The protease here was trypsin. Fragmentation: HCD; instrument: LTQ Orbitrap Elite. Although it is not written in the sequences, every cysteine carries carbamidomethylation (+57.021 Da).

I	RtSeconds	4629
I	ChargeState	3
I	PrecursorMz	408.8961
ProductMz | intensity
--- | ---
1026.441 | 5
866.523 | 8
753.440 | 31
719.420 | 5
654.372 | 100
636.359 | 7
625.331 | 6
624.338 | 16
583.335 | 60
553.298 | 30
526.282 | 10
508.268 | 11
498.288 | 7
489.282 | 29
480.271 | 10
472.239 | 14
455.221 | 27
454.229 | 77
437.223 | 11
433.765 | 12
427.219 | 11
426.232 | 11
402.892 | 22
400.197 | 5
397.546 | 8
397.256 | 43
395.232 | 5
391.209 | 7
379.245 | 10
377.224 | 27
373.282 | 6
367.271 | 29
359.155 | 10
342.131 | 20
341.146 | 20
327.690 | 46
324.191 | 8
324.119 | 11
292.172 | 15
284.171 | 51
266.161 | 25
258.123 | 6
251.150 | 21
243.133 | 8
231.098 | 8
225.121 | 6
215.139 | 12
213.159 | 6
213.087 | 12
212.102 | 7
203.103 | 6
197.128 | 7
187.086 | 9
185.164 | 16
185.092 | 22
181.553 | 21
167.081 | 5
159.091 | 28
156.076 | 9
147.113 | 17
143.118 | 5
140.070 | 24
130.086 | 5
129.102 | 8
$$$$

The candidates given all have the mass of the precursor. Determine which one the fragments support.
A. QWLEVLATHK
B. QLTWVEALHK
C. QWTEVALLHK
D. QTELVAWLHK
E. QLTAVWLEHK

Best fit: D
b and y ion matches: 2 for A, 3 for B, 3 for C, 14 for D and 2 for E.

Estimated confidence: 99%
Fragment matches:
147.11 → y_1
284.17 → y_2
397.26 → y_3
583.34 → y_4
292.17 → y_4 2+
654.37 → y_5
327.69 → y_5 2+
753.44 → y_6
377.22 → y_6 2+
866.52 → y_7
433.77 → y_7 2+
498.29 → y_8 2+
359.16 → b_3
472.24 → b_4
129.10 → y_1-H2O
130.09 → y_1-NH3
266.16 → y_2-H2O
379.25 → y_3-H2O
489.28 → y_8-H2O 2+
212.10 → b_2-H2O
213.09 → b_2-NH3
341.15 → b_3-H2O
342.13 → b_3-NH3
454.23 → b_4-H2O
553.30 → b_5-H2O
624.34 → b_6-H2O
402.89 → prec-H2O 3+
185.16 → int LV-CO
203.10 → int TE-CO
213.16 → int LV
215.14 → int EL-CO
225.12 → int EL-H2O
231.10 → int TE
243.13 → int EL
251.15 → int LH
258.12 → int AW
508.27 → int AWLH
159.09 → W immonium